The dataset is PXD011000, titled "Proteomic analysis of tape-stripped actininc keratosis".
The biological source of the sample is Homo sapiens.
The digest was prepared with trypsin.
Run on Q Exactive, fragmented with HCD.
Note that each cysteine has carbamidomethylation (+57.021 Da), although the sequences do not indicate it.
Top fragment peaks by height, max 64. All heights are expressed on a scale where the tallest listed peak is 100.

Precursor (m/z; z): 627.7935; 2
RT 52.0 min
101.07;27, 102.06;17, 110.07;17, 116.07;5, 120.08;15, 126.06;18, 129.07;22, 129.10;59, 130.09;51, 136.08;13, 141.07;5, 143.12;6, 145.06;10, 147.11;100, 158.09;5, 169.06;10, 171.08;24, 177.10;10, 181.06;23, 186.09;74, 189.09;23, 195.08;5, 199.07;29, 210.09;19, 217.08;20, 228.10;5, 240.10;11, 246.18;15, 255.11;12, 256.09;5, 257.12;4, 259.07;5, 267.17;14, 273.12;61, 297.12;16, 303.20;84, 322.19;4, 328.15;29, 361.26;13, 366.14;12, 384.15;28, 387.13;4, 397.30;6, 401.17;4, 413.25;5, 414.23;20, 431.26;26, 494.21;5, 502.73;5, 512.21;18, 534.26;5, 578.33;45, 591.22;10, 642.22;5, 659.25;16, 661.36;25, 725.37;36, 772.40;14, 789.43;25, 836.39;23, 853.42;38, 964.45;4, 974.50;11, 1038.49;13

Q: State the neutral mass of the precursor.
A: 1253.572 Da, found by subtracting 1.00728 from the m/z and multiplying the difference by 2.

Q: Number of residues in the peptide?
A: Length: 11 residues.

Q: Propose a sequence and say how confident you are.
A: ESGQQM(ox)FQGVK (almost certain)

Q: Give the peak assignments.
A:
- y1, 147.11
- y3, 303.20
- int GQ, 186.09
- int SGQ, 273.12
- y1-H2O, 129.10
- y1-NH3, 130.09
- y5, 578.33
- y7, 853.42
- y6, 725.37
- b2-H2O, 199.07
- b4-H2O, 384.15
- Imm-Q, 101.07
- y4, 431.26
- y6-CH4SO, 661.36
- y7-CH4SO, 789.43
- a2, 189.09
- y7-NH3, 836.39
- b2, 217.08
- y4-NH3, 414.23
- b5-H2O, 512.21
- a1, 102.06
- b6-H2O, 659.25
- Imm-F, 120.08
- y2, 246.18
- int SGQ-H2O, 255.11
- int SG, 145.06
- y4-H2O, 413.25
- int GQ-CO, 158.09
- b3-H2O, 256.09
- y8-NH3, 964.45
- int QQ, 257.12